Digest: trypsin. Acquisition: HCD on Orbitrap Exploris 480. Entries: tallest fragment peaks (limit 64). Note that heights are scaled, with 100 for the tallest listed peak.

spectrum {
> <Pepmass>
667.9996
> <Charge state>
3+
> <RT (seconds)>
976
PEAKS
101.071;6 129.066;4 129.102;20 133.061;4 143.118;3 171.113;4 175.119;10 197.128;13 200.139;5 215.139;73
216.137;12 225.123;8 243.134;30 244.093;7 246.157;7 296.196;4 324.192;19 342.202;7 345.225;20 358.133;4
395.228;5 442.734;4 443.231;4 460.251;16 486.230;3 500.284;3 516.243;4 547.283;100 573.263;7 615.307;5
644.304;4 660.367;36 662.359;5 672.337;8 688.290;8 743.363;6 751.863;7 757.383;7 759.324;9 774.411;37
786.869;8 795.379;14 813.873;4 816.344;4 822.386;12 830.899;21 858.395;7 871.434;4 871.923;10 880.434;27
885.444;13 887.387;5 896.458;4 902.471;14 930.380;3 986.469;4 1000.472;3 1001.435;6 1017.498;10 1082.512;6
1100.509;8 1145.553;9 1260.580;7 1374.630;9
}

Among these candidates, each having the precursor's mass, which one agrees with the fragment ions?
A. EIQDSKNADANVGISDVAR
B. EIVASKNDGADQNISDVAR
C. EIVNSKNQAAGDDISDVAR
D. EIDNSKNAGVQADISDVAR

Choose B, EIVASKNDGADQNISDVAR. Matched b and y ions: 10 for A, 18 for B, 10 for C and 8 for D.

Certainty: very strong, 99%
Fragment annotation: 547.283 [y5]; 215.139 [a2]; 774.411 [y7]; 660.367 [y6]; 243.134 [b2]; 880.434 [y17²⁺]; 830.899 [y16²⁺]; 345.225 [y3]; 324.192 [b3-H2O]; 460.251 [y4]; 902.471 [y8]; 795.379 [y15²⁺]; 885.444 [y8-NH3]; 822.386 [y16-NH3²⁺]; 175.119 [y1]; 871.923 [y17-NH3²⁺]; 1017.498 [y9]; 1145.553 [y11]; 1374.630 [y13]; 225.123 [b2-H2O]; 786.869 [y15-NH3²⁺]; 757.383 [y7-NH3]; 751.863 [y14²⁺]; 246.157 [y2]; 244.093 [int(DQ)]; 342.202 [b3]; 1260.580 [y12]; 1082.512 [b11-H2O]; 101.071 [imm(Q)]; 395.228 [b4-H2O]; 129.066 [int(GA)]; 443.231 [y8-H2O²⁺ iso1]; 358.133 [int(DQN)]; 442.734 [y8-H2O²⁺]; 171.113 [int(VA)]; 871.434 [y17-H2O²⁺]; 1000.472 [y9-NH3]; 143.118 [int(VA-CO)]